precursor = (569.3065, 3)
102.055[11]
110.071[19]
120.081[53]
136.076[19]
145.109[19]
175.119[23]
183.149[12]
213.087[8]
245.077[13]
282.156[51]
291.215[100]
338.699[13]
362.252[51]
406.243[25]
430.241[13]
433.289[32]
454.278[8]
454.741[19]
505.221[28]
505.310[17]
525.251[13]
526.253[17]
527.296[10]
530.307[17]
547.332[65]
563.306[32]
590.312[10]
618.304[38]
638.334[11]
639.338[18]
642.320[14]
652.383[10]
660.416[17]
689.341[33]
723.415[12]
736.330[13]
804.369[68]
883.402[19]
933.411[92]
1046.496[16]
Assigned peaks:
291.215  y1
362.252  y2
433.289  y3
547.332  y4
660.416  y5
505.221  b3
618.304  b4
689.341  b5
804.369  b6
933.411  b7
1046.496  b8
530.307  y4-17
590.312  a4
563.306  precursor-18^3
245.077  internal DE
102.055  Imm-E
145.109  whole tag
Hits:
1. [iTRAQ4plex]-AEC[Carbamidomethyl]LADELINAAK[iTRAQ4plex], probability 0.99
Elemental formula: C67[13C]6H124N18[15N]2O24S | Monoisotopic mass: 1704.8960 Da | Mass error: +1.0 ppm | Bonds covered: 10 of 12 | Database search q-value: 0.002 | Protein match: Small ribosomal subunit protein uS7 (Rps5, P97461) | Peptide ends: one end was not made by the enzyme | Order not shown by the fragments: A1-C3

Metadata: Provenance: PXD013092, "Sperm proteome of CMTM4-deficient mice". This one is from Mus musculus. Recorded for this sample: material: sperm; itraq mix: Cmtm4 knockout and wild type. Digestion was done with trypsin. Note that the instrument was Q Exactive.